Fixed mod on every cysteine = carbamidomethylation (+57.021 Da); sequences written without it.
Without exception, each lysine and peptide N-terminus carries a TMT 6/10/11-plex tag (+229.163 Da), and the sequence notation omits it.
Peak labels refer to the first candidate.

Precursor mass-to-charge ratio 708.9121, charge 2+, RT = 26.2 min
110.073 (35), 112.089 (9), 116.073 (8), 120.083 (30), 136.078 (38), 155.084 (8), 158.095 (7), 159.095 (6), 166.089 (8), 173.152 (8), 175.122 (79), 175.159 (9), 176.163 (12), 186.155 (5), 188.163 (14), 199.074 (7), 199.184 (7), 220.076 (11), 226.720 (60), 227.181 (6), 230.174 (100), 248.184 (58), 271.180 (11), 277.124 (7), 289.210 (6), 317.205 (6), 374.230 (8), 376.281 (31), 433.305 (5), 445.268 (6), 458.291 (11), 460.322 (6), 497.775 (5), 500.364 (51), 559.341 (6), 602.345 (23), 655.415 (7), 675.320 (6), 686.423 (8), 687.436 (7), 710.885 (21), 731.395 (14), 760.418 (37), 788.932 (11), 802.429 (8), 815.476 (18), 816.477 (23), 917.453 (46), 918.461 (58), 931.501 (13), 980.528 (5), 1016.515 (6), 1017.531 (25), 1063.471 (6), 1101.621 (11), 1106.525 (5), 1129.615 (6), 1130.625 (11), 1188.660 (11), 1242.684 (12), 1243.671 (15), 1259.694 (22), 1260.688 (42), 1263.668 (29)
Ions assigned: {"y1 +R": 175.122, "y4 +VLI": 500.364, "y6 +AD": 686.423, "y7 +E": 815.476, "b1 +S": 317.205, "b2 +G": 374.230, "b4 +ID": 602.345, "b5 +E": 731.395, "b6 +A": 802.429, "b7 +D": 917.453, "b9 +VL": 1129.615, "y1-NH3": 158.095, "y2-NH3": 271.180, "a1": 289.210, "a9": 1101.621, "imm(R-NH3)": 112.089, "intact tag": 230.174, "y6 isotope": 687.436}
Sequence: SGIDEADVLIR (99%)
Molecular formula: C58[13C]4H106N15[15N]O21
Precursor mass error: +19.3 ppm
Share of listed intensity explained: 35%
Backbone bonds with an ion: 8 of 10
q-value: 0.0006
Order not shown by the fragments: I3-D4, V8-L9

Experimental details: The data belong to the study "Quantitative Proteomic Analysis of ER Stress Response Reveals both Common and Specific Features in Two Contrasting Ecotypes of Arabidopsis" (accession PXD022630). Sample source (organism): Arabidopsis thaliana. Sample conditions: material: whole seedlings. For digestion, trypsin was used. Acquisition details: instrument Q Exactive, fragmentation HCD.